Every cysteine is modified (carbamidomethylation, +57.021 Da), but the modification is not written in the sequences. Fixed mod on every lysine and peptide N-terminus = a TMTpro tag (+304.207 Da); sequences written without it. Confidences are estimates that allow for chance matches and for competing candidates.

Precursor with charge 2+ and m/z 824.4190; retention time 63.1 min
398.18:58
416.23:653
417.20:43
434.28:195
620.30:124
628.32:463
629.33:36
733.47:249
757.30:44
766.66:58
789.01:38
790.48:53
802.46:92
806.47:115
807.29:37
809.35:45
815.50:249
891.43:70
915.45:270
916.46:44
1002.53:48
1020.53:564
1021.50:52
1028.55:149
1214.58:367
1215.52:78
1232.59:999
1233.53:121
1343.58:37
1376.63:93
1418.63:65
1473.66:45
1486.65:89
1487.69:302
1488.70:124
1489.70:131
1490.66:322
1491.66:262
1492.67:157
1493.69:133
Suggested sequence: EWLGTEPDGSPR
Posterior probability: 99%
Could also be: none close
Monoisotopic mass: 1646.8225 Da | Intensity explained: 72% | From protein: Bacterial transcriptional activator domain-containing protein (KY5_4695, A0A291QE28) | Residues: 834-845 | Species: Streptomyces formicae | Order not fixed by the main ion series: P7-D8, G9-S10
Assignments: [(416.23, "y4+"), (628.32, "y6+ +PD"), (757.30, "y7+ +E"), (915.45, "y9+ +GT"), (1028.55, "y10+ +L"), (1214.58, "y11+ +W"), (434.28, "b1+ +E"), (620.30, "b2+ +W"), (733.47, "b3+ +L"), (790.48, "b4+ +G"), (891.43, "b5+ +T"), (1020.53, "b6+ +E"), (1232.59, "b8+ +PD"), (1376.63, "b10+ +GS"), (1473.66, "b11+ +P"), (398.18, "y4-H2O+"), (1002.53, "b6-H2O+"), (815.50, "precursor-H2O++"), (417.20, "y4+ iso1"), (629.33, "y6+ iso1"), (916.46, "y9+ iso1"), (1021.50, "b6+ iso1"), (1215.52, "y11+ iso1"), (1233.53, "b8+ iso1")]

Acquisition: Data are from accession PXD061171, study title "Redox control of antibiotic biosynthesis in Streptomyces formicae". The biological source of the sample is Streptomyces formicae. Sample conditions: material: whole-cell biomass; medium: SFM agar; time: 5 days growth. The digesting enzyme was trypsin. The spectra come from Orbitrap Eclipse, and fragmentation was by CID. Expect fragment mass errors of up to 0.5 m/z.